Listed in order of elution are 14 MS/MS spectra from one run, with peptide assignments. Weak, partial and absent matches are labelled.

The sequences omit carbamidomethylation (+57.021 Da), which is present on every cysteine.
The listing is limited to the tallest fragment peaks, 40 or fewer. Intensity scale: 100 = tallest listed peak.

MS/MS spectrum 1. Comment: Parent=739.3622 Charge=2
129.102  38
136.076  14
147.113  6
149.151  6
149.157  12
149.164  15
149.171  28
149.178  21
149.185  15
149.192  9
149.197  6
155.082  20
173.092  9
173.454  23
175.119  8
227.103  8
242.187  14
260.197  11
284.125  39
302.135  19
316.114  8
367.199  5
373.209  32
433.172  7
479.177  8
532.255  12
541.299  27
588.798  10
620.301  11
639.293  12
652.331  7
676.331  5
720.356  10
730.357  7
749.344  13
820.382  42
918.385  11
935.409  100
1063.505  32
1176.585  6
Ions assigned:
m/z 175.119: y1
m/z 620.301: y6
m/z 749.344: y7
m/z 820.382: y8
m/z 935.409: y9
m/z 1063.505: y10
m/z 532.255: y10^2
m/z 1176.585: y11
m/z 588.798: y11^2
m/z 173.092: b2
m/z 302.135: b3
m/z 918.385: y9-NH3
m/z 155.082: b2-H2O
m/z 284.125: b3-H2O
m/z 730.357: parent-H2O^2
m/z 242.187: internal LK
m/z 316.114: internal N(+0.98)AE
Peptide: ATELKN(+0.98)AETASGER [0.99]
Molecular formula: C59H100N18O26
Organism: Fusobacterium nucleatum

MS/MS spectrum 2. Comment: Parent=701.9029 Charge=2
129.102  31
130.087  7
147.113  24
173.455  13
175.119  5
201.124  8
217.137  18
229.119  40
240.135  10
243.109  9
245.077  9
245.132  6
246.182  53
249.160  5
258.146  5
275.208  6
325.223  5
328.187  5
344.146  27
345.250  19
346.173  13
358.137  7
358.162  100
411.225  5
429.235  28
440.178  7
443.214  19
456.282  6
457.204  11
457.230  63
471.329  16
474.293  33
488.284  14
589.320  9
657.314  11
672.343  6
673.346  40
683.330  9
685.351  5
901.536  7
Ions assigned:
m/z 147.113: y1
m/z 275.208: y2
m/z 471.329: y4
m/z 901.536: y8
m/z 245.132: b2
m/z 129.102: y1-H2O
m/z 130.087: y1-NH3
m/z 217.137: a2
Peptide: MIEKN(+0.98)TTIPVKK [0.80] or anything else [0.20]

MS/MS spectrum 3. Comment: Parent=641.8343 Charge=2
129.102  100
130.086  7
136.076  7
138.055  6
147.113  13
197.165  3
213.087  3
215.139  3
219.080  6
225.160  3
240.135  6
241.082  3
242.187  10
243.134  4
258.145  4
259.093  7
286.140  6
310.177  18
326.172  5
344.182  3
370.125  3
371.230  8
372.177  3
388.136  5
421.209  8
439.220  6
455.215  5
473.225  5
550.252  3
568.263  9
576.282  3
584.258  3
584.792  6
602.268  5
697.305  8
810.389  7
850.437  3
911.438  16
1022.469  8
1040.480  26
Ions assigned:
m/z 147.113: y1
m/z 310.177: y2
m/z 439.220: y3
m/z 568.263: y4
m/z 697.305: y5
m/z 810.389: y6
m/z 911.438: y7
m/z 1040.480: y8
m/z 584.792: y9^2
m/z 242.187: b2
m/z 371.230: b3
m/z 129.102: y1-H2O
m/z 130.086: y1-NH3
m/z 421.209: y3-H2O
m/z 550.252: y4-H2O
m/z 1022.469: y8-H2O
m/z 576.282: y9-NH3^2
m/z 225.160: b2-NH3
m/z 215.139: internal TL
m/z 240.135: internal KE-H2O
m/z 241.082: internal EE-H2O
m/z 243.134: internal LE
m/z 258.145: internal KE
m/z 259.093: internal EE
m/z 326.172: internal ETL-H2O
m/z 344.182: internal ETL
m/z 370.125: internal EEE-H2O
m/z 372.177: internal LEE
m/z 388.136: internal EEE
m/z 473.225: internal ETLE
m/z 136.076: Imm-Y
Peptide: LKETLEEEYK isolated at M+1 [0.99]
Molecular formula: C57H92N12O21
Organism: Fusobacterium nucleatum

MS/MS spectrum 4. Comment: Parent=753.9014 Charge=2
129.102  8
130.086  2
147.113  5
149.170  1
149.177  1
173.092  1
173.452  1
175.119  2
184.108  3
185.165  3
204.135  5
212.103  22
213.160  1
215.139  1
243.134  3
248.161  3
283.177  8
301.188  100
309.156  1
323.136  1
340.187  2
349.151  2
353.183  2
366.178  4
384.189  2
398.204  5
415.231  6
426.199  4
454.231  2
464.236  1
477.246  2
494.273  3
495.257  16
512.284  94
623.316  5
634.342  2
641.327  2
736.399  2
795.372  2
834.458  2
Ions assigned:
m/z 147.113: y1
m/z 248.161: y2
m/z 464.236: y4
m/z 634.342: y6
m/z 834.458: y8
m/z 129.102: y1-H2O
m/z 130.086: y1-NH3
Peptide: KVQGCVSIGLTDTK isolated at M+1 [0.70] or KVQ(+0.98)GCVSIGLTDTK [0.10] or anything else [0.20]
Deamidation and a 13C precursor both add about 1 Da.

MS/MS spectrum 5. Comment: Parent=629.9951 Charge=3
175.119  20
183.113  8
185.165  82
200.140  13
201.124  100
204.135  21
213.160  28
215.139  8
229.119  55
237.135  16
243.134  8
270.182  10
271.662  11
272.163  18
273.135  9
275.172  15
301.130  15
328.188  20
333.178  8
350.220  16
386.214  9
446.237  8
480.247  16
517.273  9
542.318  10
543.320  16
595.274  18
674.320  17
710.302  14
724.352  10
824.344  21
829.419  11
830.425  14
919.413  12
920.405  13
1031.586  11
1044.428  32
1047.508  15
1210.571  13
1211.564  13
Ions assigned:
m/z 275.172: y3
m/z 446.237: y5
m/z 517.273: y6
m/z 919.413: y10
m/z 1047.508: y11
m/z 1210.571: y12
m/z 674.320: y13^2
m/z 229.119: b2
m/z 328.188: b3
m/z 200.140: y2-H2O
m/z 201.124: a2
m/z 350.220: internal IVH
m/z 1211.564: y12 isotope
Peptide: DLVIVHYKDDATAGNGAK isolated at M+1 [0.99]
Molecular formula: C82H131N23O28
Organism: Fusobacterium nucleatum

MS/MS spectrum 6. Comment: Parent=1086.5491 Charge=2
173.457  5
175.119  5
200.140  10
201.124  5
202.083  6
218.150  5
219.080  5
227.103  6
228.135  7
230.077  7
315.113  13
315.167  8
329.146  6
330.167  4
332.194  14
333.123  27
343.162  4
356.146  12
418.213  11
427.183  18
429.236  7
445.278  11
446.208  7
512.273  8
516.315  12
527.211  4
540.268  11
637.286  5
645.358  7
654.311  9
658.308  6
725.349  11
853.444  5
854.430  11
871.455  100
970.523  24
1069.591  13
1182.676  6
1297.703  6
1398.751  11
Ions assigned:
m/z 218.150: y2
m/z 332.194: y3
m/z 445.278: y4
m/z 516.315: y5
m/z 645.358: y6
m/z 871.455: y8
m/z 970.523: y9
m/z 1069.591: y10
m/z 1182.676: y11
m/z 1297.703: y12
m/z 1398.751: y13
m/z 219.080: b2
m/z 333.123: b3
m/z 446.208: b4
m/z 200.140: y2-H2O
m/z 201.124: y2-NH3
m/z 315.167: y3-NH3
m/z 853.444: y8-H2O
m/z 854.430: y8-NH3
m/z 315.113: b3-H2O
m/z 418.213: a4
m/z 202.083: internal SN
m/z 227.103: internal PE
m/z 228.135: internal NI
m/z 230.077: internal N(+0.98)N
m/z 329.146: internal N(+0.98)NV
m/z 330.167: internal TDI
m/z 343.162: internal NIN(+0.98)
m/z 356.146: internal PEE
m/z 427.183: internal PEEA
m/z 429.236: internal VTDI
m/z 540.268: internal PEEAL
m/z 654.311: internal PEEALN
Peptide: MSNIN(+0.98)NVTDIVVPEEALNAK [0.50] or MSNINN(+0.98)VTDIVVPEEALNAK [0.40] or MSNINNVTDIVVPEEALNAK isolated at M+1 [0.05]
Organism: Fusobacterium nucleatum

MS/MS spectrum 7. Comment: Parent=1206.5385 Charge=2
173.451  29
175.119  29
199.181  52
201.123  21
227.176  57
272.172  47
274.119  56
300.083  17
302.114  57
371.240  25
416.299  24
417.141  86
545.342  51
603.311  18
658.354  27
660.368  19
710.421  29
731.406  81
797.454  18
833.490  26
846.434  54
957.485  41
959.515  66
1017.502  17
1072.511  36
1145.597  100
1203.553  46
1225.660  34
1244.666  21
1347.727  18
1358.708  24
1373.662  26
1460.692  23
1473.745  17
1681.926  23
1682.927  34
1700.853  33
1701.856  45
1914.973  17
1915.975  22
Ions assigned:
m/z 416.299: y3
m/z 545.342: y4
m/z 660.368: y5
m/z 731.406: y6
m/z 846.434: y7
m/z 959.515: y8
m/z 1145.597: y9
m/z 1244.666: y10
m/z 1358.708: y11
m/z 1473.745: y12
m/z 302.114: b2
m/z 417.141: b3
m/z 274.119: a2
Peptide: DWDYNSGTN(+0.98)NVWLDADELRK [0.85] or DWDYNSGTNN(+0.98)VWLDADELRK [0.05]
The doubt is over which residue is modified.
Molecular formula: C105H150N28O38
Organism: Fusobacterium nucleatum

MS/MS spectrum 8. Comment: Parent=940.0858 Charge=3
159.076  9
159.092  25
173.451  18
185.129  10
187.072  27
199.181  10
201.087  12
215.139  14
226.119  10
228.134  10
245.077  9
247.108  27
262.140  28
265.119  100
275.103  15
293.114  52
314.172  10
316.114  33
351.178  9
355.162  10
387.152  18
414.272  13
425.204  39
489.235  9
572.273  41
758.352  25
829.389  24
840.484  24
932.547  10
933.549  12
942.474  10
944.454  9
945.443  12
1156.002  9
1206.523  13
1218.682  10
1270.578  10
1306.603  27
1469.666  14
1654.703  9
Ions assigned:
m/z 262.140: y2
m/z 425.204: y3
m/z 572.273: y4
m/z 758.352: y5
m/z 829.389: y6
m/z 942.474: y7
m/z 1156.002: y18^2
m/z 1206.523: y19^2
m/z 293.114: b2
m/z 275.103: b2-H2O
m/z 489.235: b4-H2O
m/z 265.119: a2
m/z 185.129: internal LA
m/z 215.139: internal IT
m/z 159.092: Imm-W
Peptide: EYITTDDDRIQCDSYLAWFYDK isolated at M+1 [0.90]
Molecular formula: C126H177N29O43S
Organism: Fusobacterium nucleatum

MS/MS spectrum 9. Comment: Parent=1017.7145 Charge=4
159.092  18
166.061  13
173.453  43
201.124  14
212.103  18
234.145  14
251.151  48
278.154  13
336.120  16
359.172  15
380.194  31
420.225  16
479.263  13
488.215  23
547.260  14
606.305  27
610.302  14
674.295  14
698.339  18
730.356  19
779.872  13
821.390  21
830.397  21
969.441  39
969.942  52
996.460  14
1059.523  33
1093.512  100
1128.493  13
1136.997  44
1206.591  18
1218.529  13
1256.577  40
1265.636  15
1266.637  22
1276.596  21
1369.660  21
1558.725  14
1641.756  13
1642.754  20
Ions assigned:
m/z 234.145: y2
m/z 420.225: y3
m/z 606.305: y4
m/z 996.460: y7
m/z 1093.512: y8
m/z 547.260: y8^2
m/z 1256.577: y9
m/z 1369.660: y10
m/z 251.151: b2
m/z 380.194: b3
m/z 479.263: b4
m/z 610.302: b5
m/z 698.339: b12^2
m/z 1558.725: b13
m/z 779.872: b13^2
m/z 830.397: b14^2
m/z 969.441: b16^2
m/z 1136.997: b19^2
m/z 1218.529: b20^2
m/z 359.172: y5-H2O^2
m/z 1642.754: b14-NH3
m/z 821.390: b14-H2O^2
m/z 1128.493: b19-NH3^2
m/z 212.103: internal PN
m/z 336.120: internal DYG
m/z 488.215: internal TRDD
m/z 674.295: internal PNFEW
m/z 159.092: Imm-W
m/z 969.942: b16^2 isotope
Peptide: IHEVMITRDDANYTYDYGDYYVIYPNFEWWSK isolated at M+1 [0.99]
Molecular formula: C191H256N42O56S
Organism: Fusobacterium nucleatum

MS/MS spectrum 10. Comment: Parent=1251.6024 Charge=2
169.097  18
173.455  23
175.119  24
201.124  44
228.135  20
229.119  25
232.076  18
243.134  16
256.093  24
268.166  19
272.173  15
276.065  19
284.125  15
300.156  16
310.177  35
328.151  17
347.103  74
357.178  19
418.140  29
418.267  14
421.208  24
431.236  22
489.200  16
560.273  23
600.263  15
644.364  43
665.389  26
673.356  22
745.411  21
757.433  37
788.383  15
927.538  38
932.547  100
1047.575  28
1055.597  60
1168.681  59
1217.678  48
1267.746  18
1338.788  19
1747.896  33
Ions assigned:
m/z 310.177: y2
m/z 229.119: b2
m/z 600.263: b6
m/z 421.208: y3-H2O
m/z 201.124: a2
Peptide: DIEGANIFGVHMEGPYFAIEYK isolated at M+2 [0.35] or IEMDDEEYRFNTMGKLNQLR [0.15] or anything else [0.50]
Different peptides fit this precursor.

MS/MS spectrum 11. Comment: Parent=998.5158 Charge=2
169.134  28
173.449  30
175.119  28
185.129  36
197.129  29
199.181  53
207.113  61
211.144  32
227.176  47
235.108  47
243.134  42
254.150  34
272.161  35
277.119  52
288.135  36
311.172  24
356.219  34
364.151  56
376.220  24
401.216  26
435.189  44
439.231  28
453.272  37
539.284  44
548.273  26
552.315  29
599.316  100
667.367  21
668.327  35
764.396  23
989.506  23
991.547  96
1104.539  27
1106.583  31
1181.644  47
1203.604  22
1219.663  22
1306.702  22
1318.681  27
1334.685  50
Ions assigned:
m/z 175.119: y1
m/z 552.315: y4
m/z 764.396: y6
m/z 1106.583: y9
m/z 1219.663: y10
m/z 1306.702: y11
m/z 989.506: parent-H2O^2
Peptide: SLTWMASITQLPDYTIR [0.90]
Molecular formula: C90H142N22O27S
Cleavage: one end was not made by the enzyme

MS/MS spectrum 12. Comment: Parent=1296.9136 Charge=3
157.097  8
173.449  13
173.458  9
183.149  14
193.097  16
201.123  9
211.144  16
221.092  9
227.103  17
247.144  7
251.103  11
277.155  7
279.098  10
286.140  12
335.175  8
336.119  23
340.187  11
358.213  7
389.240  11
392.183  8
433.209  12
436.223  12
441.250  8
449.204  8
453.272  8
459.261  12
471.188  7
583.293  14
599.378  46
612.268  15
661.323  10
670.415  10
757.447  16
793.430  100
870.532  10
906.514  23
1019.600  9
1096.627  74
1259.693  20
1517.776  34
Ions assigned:
m/z 389.240: y3
m/z 599.378: y5
m/z 670.415: y6
m/z 757.447: y7
m/z 870.532: y8
m/z 1096.627: y10
m/z 1259.693: y11
m/z 157.097: b2
m/z 286.140: b3
m/z 433.209: b4
m/z 661.323: b6
m/z 340.187: internal PEI
m/z 453.272: internal PILE
Peptide: GVEFVEM(+15.99)NDCDNCCGFGGSYSLLYPEISAPILEK isolated at M+2 [0.80] or anything else [0.20]

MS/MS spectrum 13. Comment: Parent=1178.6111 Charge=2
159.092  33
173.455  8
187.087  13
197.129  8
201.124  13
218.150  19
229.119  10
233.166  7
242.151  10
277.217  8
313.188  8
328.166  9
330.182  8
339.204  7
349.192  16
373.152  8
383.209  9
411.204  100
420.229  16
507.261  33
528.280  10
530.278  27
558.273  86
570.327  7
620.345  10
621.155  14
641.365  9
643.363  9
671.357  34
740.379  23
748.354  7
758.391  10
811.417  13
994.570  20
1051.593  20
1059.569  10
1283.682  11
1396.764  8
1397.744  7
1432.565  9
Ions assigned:
m/z 218.150: y2
m/z 373.152: b3
m/z 201.124: y2-NH3
m/z 740.379: y14-NH3^2
m/z 159.092: Imm-W
Peptide: WADFGVLAVEMETAGLYTLAAK [0.35] or anything else [0.65]

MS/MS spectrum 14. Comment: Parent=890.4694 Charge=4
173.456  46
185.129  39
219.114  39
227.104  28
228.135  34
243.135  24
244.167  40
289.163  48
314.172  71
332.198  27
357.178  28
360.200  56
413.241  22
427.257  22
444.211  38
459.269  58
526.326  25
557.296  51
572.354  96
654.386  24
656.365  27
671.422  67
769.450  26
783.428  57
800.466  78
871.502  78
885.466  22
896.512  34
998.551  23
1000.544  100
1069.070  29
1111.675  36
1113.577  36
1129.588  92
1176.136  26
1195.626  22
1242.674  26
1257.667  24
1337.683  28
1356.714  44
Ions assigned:
m/z 885.466: y7
m/z 998.551: y8
m/z 1113.577: y9
m/z 557.296: y9^2
m/z 1069.070: y19^2
m/z 1176.136: y21^2
m/z 1257.667: y22^2
m/z 1337.683: y23^2
m/z 219.114: b2
m/z 332.198: b3
m/z 1195.626: y10-NH3
Peptide: FAILNPEVCYTIPDRLMAAGIVDILSHLMER isolated at M+1 [0.85] or anything else [0.15]
Molecular formula: C159H257N41O45S3
Organism: Fusobacterium nucleatum

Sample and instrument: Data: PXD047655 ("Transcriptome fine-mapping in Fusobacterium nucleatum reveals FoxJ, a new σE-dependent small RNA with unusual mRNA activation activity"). The sample under study is from Fusobacterium nucleatum subsp. nucleatum ATCC 23726. Digested with trypsin. Tandem mass spectra were obtained on Orbitrap Fusion by means of HCD fragmentation.